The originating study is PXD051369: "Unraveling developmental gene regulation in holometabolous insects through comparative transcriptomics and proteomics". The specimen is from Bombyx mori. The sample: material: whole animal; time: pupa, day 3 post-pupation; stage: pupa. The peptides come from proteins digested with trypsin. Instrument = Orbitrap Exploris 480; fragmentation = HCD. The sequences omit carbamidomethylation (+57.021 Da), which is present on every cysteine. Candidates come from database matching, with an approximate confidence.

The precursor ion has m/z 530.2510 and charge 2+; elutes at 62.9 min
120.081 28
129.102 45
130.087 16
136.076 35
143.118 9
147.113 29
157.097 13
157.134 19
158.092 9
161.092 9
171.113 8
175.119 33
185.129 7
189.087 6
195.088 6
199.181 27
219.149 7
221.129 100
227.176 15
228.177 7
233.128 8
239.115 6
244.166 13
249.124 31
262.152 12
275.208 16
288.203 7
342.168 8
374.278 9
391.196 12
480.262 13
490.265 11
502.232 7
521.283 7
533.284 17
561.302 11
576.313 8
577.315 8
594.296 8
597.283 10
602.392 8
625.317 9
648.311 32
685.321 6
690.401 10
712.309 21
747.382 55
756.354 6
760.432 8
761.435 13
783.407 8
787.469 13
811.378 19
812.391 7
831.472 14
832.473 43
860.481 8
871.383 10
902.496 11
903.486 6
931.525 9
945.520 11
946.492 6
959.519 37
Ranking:
* TFVDFQM[Oxidation]R: near certain
Precursor mass error: +1.8 ppm; Species: Bombyx mori; Measured neutral mass: 1058.487 Da; Stretches of unproven order: T1-F2, F5-M7
Ions assigned: 221.129: a2; 747.382: y6-CH4SO; 175.119: y1; 648.311: y5-CH4SO; 249.124: b2; 120.081: imm. F; 712.309: y5; 811.378: y6; 533.284: y4-CH4SO; 597.283: y4; 158.092: y1-NH3
Apparently also in the isolation window: ALSEHGAVVEGHALSVAVESR [z=4] - 185.129: b2; 262.152: y2; 391.196: y3; 490.265: y4; 561.302: y5; 860.481: y8; 931.525: y9